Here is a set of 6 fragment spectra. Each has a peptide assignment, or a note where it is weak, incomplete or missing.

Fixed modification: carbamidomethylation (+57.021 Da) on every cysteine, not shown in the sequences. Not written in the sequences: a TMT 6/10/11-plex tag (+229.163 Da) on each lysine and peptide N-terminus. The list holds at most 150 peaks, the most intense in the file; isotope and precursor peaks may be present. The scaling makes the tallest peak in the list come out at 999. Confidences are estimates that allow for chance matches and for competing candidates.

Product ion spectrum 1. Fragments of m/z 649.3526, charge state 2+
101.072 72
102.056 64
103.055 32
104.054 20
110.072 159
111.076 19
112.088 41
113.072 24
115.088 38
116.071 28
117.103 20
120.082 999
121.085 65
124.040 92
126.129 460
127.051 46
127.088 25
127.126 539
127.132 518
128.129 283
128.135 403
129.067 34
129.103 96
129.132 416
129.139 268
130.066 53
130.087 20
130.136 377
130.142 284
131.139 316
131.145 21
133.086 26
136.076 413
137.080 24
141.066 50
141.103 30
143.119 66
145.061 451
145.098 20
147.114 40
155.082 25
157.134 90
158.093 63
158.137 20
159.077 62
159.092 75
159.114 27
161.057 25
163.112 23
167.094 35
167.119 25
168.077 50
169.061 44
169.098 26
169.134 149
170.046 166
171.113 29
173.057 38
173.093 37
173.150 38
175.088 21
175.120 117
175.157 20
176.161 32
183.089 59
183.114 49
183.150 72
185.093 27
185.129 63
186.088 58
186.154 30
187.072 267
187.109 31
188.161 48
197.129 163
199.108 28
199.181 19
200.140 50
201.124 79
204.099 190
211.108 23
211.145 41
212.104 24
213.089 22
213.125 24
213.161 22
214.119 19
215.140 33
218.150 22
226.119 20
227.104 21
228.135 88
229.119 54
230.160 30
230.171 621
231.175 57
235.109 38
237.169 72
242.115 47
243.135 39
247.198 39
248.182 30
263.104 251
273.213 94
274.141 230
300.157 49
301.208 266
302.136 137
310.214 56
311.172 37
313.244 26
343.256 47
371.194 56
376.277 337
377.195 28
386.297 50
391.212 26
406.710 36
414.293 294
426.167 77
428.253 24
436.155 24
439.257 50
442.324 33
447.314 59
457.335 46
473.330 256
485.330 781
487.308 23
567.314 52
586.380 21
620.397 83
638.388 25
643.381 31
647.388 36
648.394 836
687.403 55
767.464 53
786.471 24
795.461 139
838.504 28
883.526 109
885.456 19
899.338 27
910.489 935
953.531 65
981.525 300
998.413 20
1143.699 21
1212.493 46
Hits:
1. ALAYFDALNA (prob. 0.85)
Labelled peaks:
204.099	y2
301.208	b1
414.293	b2
485.330	b3
795.461	b5
910.489	b6
981.525	b7
186.088	y2-H2O
187.072	y2-NH3
300.157	y3-NH3
371.194	y4-NH3
273.213	a1
386.297	a2
457.335	a3
767.464	a5
953.531	a7
157.134	int(LA-CO)
185.129	int(LA)
200.140	int(LN-CO)
228.135	int(LN)
235.109	int(AY)
263.104	int(FD)
426.167	int(YFD)
120.082	imm. F
136.076	imm. Y
230.171	tag ion
126.129	reporter ion
127.126	reporter ion
127.132	reporter ion
128.129	reporter ion
128.135	reporter ion
129.132	reporter ion
129.139	reporter ion
130.136	reporter ion
130.142	reporter ion
131.139	reporter ion
131.145	reporter ion
121.085	imm. F iso1
137.080	imm. Y iso1
158.137	int(LA-CO) iso1
231.175	tag ion iso1

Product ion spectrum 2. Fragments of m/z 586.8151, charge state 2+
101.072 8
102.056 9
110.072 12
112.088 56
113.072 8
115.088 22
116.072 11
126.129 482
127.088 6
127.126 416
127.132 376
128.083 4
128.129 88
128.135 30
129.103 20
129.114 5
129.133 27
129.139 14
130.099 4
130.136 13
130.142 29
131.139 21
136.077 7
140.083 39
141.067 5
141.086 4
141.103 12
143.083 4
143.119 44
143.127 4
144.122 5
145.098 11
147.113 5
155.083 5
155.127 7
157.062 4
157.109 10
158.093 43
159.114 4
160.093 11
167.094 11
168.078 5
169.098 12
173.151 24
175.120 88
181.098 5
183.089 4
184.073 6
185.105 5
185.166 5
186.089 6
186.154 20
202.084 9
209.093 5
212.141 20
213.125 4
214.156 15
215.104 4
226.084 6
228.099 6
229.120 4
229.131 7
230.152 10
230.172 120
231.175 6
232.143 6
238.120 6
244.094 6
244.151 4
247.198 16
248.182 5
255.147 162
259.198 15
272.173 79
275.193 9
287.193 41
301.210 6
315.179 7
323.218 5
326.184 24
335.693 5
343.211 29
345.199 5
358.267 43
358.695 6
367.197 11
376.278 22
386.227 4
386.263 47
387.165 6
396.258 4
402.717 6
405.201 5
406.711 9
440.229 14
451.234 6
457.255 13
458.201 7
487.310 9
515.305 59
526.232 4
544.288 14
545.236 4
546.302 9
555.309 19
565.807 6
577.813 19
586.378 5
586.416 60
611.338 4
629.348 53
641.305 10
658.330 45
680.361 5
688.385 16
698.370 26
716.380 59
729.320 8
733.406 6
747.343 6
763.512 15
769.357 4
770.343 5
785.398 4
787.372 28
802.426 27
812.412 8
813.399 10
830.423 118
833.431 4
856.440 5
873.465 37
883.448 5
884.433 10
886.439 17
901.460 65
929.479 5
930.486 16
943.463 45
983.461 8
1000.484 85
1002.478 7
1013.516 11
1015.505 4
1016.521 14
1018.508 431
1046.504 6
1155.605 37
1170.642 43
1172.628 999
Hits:
1. GVENSNAPR (prob. 0.99)
Labelled peaks:
175.120	y1
272.173	y2
343.211	y3
457.255	y4
229.131	y4^2
544.288	y5
658.330	y6
787.372	y7
886.439	y8
287.193	b1
386.263	b2
515.305	b3
629.348	b4
716.380	b5
830.423	b6
901.460	b7
157.109	y1-H2O
158.093	y1-NH3
255.147	y2-NH3
326.184	y3-NH3
440.229	y4-NH3
641.305	y6-NH3
769.357	y7-H2O
770.343	y7-NH3
611.338	b4-H2O
698.370	b5-H2O
812.412	b6-H2O
813.399	b6-NH3
883.448	b7-H2O
884.433	b7-NH3
259.198	a1
358.267	a2
487.310	a3
688.385	a5
802.426	a6
873.465	a7
577.813	p-H2O^2
1172.628	p
387.165	int(NSNA)
102.056	imm. E
112.088	imm. R-NH3
129.114	imm. R
230.172	tag ion
126.129	reporter ion
127.126	reporter ion
127.132	reporter ion
128.129	reporter ion
128.135	reporter ion
129.133	reporter ion
129.139	reporter ion
130.136	reporter ion
130.142	reporter ion
131.139	reporter ion
231.175	tag ion iso1

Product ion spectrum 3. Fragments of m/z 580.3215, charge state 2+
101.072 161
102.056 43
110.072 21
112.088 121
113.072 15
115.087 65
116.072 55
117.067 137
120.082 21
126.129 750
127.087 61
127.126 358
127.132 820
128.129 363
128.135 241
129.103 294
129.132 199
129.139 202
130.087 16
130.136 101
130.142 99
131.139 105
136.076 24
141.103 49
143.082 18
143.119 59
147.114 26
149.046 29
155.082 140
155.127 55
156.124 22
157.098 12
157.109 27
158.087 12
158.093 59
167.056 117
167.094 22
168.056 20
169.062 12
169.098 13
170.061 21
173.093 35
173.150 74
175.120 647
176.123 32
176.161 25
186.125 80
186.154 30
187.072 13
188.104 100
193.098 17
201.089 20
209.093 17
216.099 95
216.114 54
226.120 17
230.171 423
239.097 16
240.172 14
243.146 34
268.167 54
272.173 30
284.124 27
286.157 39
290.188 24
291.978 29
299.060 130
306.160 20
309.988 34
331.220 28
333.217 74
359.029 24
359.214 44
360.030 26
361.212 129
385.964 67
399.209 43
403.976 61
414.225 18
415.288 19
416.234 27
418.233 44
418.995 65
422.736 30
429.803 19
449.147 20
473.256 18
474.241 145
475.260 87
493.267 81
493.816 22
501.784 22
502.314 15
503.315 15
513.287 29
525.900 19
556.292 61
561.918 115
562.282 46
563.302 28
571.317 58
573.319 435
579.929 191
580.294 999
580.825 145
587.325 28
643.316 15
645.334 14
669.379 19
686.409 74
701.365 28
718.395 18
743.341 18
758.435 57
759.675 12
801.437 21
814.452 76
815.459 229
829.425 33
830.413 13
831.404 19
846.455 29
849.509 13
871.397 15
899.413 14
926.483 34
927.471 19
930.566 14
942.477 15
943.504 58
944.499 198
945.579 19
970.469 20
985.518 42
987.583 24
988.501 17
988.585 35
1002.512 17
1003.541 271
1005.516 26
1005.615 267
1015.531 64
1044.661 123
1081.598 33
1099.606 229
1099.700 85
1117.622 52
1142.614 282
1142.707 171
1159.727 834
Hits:
1. EDLNQRR (prob. 0.70)
Labelled peaks:
175.120	y1
331.220	y2
573.319	y4
686.409	y5
801.437	y6
359.214	b1
474.241	b2
587.325	b3
701.365	b4
829.425	b5
985.518	b6
493.267	b6^2
157.109	y1-H2O
158.093	y1-NH3
556.292	y4-NH3
669.379	y5-NH3
571.317	p-H2O^2
399.209	int(NQR)
101.072	imm. Q
102.056	imm. E
112.088	imm. R-NH3
230.171	tag ion
126.129	reporter ion
127.126	reporter ion
127.132	reporter ion
128.129	reporter ion
128.135	reporter ion
129.132	reporter ion
129.139	reporter ion
130.136	reporter ion
130.142	reporter ion
131.139	reporter ion
176.123	y1 iso1

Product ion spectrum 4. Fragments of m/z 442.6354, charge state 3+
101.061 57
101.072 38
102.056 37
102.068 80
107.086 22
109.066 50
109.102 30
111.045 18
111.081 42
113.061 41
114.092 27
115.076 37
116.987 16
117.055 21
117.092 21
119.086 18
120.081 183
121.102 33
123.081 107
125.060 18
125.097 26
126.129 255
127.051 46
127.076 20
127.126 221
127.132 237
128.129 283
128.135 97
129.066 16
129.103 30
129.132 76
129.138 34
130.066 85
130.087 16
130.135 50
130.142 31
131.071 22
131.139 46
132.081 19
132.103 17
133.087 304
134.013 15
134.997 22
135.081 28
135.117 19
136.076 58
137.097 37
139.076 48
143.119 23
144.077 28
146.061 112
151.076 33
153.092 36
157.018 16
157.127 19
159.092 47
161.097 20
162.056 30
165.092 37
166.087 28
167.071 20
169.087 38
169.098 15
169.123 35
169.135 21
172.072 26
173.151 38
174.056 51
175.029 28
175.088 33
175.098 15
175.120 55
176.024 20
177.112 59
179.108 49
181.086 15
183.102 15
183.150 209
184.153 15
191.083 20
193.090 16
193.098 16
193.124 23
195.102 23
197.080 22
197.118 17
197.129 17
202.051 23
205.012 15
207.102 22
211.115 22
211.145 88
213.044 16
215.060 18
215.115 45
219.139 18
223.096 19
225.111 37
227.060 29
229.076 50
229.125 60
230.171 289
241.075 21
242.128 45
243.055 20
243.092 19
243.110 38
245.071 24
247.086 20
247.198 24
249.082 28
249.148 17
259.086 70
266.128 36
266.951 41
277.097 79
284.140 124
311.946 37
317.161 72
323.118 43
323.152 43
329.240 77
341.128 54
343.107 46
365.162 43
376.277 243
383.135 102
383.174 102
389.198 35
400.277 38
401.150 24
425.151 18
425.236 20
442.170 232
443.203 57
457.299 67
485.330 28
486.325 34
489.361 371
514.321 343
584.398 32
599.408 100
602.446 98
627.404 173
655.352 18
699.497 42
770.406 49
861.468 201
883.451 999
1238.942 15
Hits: unassigned

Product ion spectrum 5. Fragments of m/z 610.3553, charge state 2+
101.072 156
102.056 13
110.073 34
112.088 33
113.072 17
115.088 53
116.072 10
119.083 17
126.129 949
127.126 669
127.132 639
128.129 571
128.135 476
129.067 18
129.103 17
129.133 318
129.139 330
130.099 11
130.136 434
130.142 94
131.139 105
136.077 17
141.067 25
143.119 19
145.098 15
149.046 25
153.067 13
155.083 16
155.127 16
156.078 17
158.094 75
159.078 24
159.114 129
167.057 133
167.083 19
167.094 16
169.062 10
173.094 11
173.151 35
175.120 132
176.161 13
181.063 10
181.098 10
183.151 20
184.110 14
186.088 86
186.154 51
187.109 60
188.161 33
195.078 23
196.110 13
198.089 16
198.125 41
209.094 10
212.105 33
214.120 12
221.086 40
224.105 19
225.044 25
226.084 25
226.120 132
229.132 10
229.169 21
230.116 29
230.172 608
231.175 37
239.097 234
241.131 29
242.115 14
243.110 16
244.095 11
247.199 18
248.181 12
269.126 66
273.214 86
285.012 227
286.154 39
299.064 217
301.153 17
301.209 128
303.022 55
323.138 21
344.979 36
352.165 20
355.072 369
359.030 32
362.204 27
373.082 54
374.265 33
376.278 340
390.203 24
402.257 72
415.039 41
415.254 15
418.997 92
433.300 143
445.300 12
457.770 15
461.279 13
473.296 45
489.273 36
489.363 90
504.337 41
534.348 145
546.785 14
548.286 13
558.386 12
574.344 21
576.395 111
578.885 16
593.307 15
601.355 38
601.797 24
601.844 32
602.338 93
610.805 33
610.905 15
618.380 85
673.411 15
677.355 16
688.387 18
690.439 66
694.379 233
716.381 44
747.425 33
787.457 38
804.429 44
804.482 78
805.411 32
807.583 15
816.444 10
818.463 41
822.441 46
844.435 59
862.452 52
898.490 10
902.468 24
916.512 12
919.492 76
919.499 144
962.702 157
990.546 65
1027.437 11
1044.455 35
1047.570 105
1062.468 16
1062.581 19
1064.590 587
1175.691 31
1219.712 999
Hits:
1. ATAENQK (prob. 0.90)
Labelled peaks:
376.278	y1
504.337	y2
618.380	y3
747.425	y4
818.463	y5
301.209	b1
402.257	b2
473.296	b3
602.338	b4
716.381	b5
844.435	b6
273.214	a1
374.265	a2
445.300	a3
574.344	a4
688.387	a5
816.444	a6
601.355	p-H2O^2
601.844	p-NH3^2
1219.712	p
101.072	imm. Q
102.056	imm. E
230.172	tag ion
126.129	reporter ion
127.126	reporter ion
127.132	reporter ion
128.129	reporter ion
128.135	reporter ion
129.133	reporter ion
129.139	reporter ion
130.136	reporter ion
130.142	reporter ion
131.139	reporter ion
231.175	tag ion iso1

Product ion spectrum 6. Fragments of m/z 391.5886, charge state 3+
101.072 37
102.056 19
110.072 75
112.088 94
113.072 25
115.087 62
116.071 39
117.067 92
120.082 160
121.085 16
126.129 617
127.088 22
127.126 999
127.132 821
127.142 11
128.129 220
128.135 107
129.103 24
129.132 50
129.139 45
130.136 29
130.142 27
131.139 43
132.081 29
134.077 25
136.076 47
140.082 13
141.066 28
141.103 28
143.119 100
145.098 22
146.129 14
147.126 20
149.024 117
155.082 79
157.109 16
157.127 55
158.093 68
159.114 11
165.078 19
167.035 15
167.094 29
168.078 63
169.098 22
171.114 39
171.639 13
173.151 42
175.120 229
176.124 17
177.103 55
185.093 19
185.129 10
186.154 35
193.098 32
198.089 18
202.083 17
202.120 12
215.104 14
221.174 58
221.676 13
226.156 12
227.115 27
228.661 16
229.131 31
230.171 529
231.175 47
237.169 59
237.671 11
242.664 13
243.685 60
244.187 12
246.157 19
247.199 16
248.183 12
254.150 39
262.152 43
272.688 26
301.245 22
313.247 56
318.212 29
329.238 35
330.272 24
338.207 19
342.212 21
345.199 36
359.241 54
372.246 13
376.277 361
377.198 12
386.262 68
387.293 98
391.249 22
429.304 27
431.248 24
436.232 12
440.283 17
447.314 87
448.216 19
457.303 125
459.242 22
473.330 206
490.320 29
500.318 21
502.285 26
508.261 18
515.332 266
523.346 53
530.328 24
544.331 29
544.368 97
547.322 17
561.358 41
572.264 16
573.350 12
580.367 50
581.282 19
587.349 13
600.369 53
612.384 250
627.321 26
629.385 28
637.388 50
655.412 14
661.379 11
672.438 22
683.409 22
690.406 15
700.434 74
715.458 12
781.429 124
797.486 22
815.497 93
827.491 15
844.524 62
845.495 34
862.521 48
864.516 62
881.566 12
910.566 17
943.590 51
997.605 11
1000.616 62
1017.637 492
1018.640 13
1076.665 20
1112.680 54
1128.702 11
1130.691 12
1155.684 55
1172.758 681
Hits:
1. VGASRPK (prob. 0.70)
Labelled peaks:
376.277	y1
473.330	y2
237.169	y2^2
844.524	y6
329.238	b1
386.262	b2
457.303	b3
544.331	b4
700.434	b5
797.486	b6
827.491	y6-NH3
683.409	b5-NH3
301.245	a1
429.304	a3
672.438	a5
1172.758	p
112.088	imm. R-NH3
230.171	tag ion
126.129	reporter ion
127.126	reporter ion
127.132	reporter ion
128.129	reporter ion
128.135	reporter ion
129.132	reporter ion
129.139	reporter ion
130.136	reporter ion
130.142	reporter ion
131.139	reporter ion
231.175	tag ion iso1
237.671	y2^2 iso1

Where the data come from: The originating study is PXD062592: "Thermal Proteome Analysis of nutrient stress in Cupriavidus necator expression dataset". Source organism: Cupriavidus necator H16. Digested with trypsin. For these measurements the instrument was Q Exactive. Where isotope peaks gave a fragment's charge, it was converted to its singly charged m/z.